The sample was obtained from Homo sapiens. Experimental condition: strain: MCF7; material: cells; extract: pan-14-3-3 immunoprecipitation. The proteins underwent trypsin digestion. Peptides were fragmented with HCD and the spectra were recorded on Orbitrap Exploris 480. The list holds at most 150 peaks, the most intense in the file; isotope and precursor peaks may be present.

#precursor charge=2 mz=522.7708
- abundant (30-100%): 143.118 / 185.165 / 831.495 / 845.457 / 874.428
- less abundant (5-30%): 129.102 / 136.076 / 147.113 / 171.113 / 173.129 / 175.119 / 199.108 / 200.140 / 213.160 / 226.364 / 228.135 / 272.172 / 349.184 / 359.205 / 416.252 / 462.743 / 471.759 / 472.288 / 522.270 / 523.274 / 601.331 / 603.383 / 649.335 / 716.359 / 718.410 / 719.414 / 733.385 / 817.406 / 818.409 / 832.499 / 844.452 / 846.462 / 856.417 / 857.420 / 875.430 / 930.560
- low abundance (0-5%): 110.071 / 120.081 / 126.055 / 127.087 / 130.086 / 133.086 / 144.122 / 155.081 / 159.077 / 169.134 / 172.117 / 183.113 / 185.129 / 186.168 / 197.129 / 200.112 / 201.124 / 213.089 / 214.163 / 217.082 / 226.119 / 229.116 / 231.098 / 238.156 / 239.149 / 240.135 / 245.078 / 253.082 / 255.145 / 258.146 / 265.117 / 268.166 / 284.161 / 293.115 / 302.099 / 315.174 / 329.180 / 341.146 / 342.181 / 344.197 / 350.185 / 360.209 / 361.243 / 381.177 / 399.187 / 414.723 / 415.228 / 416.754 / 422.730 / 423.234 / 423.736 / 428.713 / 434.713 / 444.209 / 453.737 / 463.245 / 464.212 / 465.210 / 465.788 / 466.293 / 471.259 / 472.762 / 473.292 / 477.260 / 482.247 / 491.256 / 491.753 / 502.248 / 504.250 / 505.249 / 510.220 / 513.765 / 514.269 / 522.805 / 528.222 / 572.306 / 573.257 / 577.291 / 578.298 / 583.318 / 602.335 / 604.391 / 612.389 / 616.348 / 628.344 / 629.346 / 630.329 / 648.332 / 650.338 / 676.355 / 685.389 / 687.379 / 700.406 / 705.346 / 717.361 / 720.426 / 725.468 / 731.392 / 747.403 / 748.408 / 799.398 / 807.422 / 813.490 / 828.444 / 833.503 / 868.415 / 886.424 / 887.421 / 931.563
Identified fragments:
mz,ion
143.118,a1
144.122,a1 iso1
159.077,int(GT)
171.113,b1
172.117,b1 iso1
173.129,int(IS-CO)
175.119,y1
183.113,int(IS-H2O)
200.140,a2
201.124,int(IS)
217.082,int(TD)
228.135,b2
245.078,int(DE)
255.145,y2-NH3
272.172,y2
329.180,b3
342.181,y3-NH3
359.205,y3
360.209,y3 iso1
428.713,y8-H2O^2
444.209,b4
472.288,y4
473.292,y4 iso1
513.765,parent-H2O^2
514.269,parent-H2O^2 iso1
573.257,b5
583.318,y5-H2O
601.331,y5
602.335,y5 iso1
716.359,y6
717.361,y6 iso1
799.398,y7-H2O
817.406,y7
818.409,y7 iso1
856.417,y8-H2O
857.420,y8-H2O iso1
874.428,y8
875.430,y8 iso1
Candidates:
1. (cam)-LGTDEISPR (strong)
PTMs: carbamidomethylation on the N-terminus
Formula: C43H73N13O17
Theoretical neutral mass: 1043.5247 Da
Mass error: +2.2 ppm
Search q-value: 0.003
Organism: Homo sapiens
Precursor neutral mass: 1043.527 Da
Order not fixed by the main ion series: none